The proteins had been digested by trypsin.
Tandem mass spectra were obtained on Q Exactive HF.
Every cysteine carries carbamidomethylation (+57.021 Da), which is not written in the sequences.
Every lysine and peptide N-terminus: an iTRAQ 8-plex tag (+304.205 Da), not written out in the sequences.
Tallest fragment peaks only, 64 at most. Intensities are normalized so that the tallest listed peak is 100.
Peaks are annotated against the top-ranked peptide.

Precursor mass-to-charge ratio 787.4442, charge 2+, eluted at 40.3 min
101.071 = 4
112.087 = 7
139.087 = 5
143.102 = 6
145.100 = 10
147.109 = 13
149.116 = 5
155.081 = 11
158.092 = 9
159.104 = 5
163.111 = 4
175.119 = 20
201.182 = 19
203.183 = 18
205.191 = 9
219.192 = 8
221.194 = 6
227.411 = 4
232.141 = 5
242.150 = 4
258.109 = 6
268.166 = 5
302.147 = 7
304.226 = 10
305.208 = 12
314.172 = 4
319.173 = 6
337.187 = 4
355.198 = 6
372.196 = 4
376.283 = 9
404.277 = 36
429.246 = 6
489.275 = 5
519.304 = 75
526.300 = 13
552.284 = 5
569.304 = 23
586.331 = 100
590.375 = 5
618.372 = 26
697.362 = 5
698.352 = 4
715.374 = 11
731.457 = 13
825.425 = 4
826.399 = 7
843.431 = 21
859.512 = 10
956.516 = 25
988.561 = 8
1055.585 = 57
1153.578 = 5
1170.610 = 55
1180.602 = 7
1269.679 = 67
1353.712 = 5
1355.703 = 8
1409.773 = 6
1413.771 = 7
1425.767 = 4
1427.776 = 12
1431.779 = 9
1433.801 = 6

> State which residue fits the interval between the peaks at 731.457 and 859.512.
A difference of 128.055 is observed; it matches glutamine (Q), residue mass 128.059.

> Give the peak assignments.
immonium Q: 101.07
immonium R-NH3: 112.09
internal PG: 155.08
y1-NH3: 158.09
y1: 175.12
y2: 232.14
internal IQ: 242.15
internal QE: 258.11
internal PGL: 268.17
y3-NH3: 302.15
y3: 319.17
internal PGLS: 355.20
a1: 376.28
b1: 404.28
y5: 489.28
b2: 519.30
y6-NH3: 569.30
y6: 586.33
a3: 590.38
b3: 618.37
y7-H2O: 697.36
y7-NH3: 698.35
y7: 715.37
b4: 731.46
y8-H2O: 825.43
y8-NH3: 826.40
y8: 843.43
b5: 859.51
y9: 956.52
b6: 988.56
y10: 1055.59
y11-NH3: 1153.58
y11: 1170.61

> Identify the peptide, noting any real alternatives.
VDVIQEPGLSGR (confidence 0.99)

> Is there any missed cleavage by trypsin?
Zero.

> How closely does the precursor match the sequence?
theoretical_mz=787.4462; error=-2.5 ppm.

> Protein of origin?
Thioredoxin related transmembrane protein 4 (TMX4, A0A452DY40), residues 92 to 103 (other genes whose proteins hold it: 3).

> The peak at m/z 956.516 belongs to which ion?
The peak at m/z 956.516 is the ion y9, which here means the last 9 residues (IQEPGLSGR), charge 1+.